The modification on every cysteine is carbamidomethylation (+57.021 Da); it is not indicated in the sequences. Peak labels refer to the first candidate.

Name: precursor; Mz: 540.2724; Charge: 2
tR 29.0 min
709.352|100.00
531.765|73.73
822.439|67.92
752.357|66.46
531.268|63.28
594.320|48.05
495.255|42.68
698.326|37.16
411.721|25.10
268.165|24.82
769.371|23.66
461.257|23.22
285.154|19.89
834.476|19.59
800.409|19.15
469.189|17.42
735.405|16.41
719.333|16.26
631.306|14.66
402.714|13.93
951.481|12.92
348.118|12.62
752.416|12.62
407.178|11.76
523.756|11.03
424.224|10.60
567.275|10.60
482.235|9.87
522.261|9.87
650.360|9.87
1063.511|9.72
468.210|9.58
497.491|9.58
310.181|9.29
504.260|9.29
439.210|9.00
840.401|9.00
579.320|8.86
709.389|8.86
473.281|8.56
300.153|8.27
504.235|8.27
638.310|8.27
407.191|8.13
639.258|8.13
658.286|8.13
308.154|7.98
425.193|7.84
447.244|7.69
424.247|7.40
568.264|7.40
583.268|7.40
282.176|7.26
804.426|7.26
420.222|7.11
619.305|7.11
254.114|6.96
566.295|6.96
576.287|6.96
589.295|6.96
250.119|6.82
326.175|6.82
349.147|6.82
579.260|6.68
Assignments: 709.35 (y6+), 531.77 (precursor-NH3++), 822.44 (y7+), 752.36 (b7-H2O+), 531.27 (precursor-H2O++), 594.32 (y5+), 495.26 (y4+), 411.72 (y7++), 285.15 (internal-VAN), 469.19 (b4-NH3+), 402.71 (y7-H2O++), 951.48 (y8+), 424.22 (y3+), 567.28 (b5-H2O+), 468.21 (b4-H2O+), 310.18 (y2+), 638.31 (b6-H2O+), 407.19 (y3-NH3+), 568.26 (b5-NH3+), 804.43 (y7-H2O+)
Candidates, best first:
  QEIDVANYK (confidence 99%)
Error: +0.7 ppm
Backbone bonds with an ion: 7 of 8
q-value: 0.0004
Species: Flavobacterium johnsoniae
Measured neutral mass: 1078.530 Da
Residues the ladder does not order: Y8-K9

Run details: Biological source: Flavobacterium johnsoniae. The sample: medium: CYE medium. The proteins had been digested by trypsin. Data acquired on timsTOF Pro.